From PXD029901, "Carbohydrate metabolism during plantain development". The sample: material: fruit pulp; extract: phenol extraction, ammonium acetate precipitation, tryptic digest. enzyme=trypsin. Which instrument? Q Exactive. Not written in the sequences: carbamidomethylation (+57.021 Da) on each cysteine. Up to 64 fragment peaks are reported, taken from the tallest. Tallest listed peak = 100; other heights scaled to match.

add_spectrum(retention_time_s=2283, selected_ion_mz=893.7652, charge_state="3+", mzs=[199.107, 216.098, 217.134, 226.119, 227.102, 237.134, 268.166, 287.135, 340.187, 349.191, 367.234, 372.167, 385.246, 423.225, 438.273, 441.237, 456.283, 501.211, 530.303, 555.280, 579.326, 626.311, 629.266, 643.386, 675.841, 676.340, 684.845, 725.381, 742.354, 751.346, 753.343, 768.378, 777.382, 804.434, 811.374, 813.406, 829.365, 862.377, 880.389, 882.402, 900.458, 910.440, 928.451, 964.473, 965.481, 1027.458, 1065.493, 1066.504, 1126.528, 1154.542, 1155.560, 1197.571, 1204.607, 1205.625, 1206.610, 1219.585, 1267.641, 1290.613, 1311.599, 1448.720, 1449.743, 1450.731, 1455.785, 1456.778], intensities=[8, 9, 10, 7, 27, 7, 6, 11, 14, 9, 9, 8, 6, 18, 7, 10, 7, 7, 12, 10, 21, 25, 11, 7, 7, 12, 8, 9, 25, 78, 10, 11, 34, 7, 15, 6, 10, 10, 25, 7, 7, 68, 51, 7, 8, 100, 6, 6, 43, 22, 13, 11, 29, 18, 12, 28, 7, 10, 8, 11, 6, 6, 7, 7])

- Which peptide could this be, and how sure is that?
  1. AYHEQLSVPEITNAVFEPSSMMAK, probability 99%

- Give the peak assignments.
  349.191: y3
751.346: y7
880.389: y8
1027.458: y9
1126.528: y10
1197.571: y11
1311.599: y12
372.167: b3
501.211: b4
629.266: b5
742.354: b6
928.451: b8
1154.542: b10
1267.641: b11
684.845: b12(2+)
777.382: b14(2+)
900.458: b16(2+)
862.377: y8-18
811.374: b7-18
910.440: b8-18
675.841: b12-18(2+)
676.340: b12-17(2+)
768.378: b14-18(2+)
199.107: int PE-28
216.098: int TN
227.102: int PE
287.135: int TNA
340.187: int PEI
441.237: int PEIT
555.280: int PEITN
626.311: int PEITNA

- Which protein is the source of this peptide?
  Tubulin alpha chain (GSMUA_69180.1, A0A804I2P3, Musa acuminata), residues 281 to 304 (not unique: other genes encoding it, 8).

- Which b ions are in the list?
  b3, b4, b5, b6, b8, b10, b11, b12, b14 and b16.